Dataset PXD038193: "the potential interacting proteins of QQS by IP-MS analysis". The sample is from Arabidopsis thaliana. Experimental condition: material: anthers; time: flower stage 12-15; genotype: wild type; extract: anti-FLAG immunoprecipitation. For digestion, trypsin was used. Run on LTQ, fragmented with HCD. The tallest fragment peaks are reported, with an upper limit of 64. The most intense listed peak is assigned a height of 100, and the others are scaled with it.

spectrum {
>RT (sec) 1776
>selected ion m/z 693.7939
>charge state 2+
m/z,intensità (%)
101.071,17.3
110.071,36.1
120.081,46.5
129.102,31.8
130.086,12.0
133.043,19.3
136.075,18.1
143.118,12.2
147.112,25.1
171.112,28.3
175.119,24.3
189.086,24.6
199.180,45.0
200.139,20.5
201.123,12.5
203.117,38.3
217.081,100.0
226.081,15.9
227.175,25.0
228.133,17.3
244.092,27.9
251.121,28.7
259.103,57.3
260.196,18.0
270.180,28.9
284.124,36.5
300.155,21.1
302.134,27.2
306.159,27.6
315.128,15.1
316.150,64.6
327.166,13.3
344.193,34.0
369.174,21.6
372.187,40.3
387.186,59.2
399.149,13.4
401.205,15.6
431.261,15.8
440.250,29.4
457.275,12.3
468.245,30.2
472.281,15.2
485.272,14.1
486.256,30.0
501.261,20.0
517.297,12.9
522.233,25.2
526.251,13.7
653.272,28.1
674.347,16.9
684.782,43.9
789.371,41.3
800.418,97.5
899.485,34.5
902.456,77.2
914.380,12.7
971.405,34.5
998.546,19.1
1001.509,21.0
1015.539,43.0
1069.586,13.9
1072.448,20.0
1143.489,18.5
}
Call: QDATGNFMSEMR
ID confidence: 99%
Modified residues: none; Precursor error: +2.1 ppm; Matched intensity: 20%; Backbone bonds with an ion: 8 of 11; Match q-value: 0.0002; Measured neutral mass: 1385.573 Da
Ions assigned: a1+ = 101.07; F immonium = 120.08; y1+ = 175.12; b2-H2O+ = 226.08; b2+ = 244.09; y2+ = 306.16; b3+ = 315.13; b4-NH3+ = 399.15; y4+ = 522.23; y5+ = 653.27; precursor-H2O++ = 684.78; y7+ = 914.38; y8+ = 971.41; y9+ = 1072.45; y10+ = 1143.49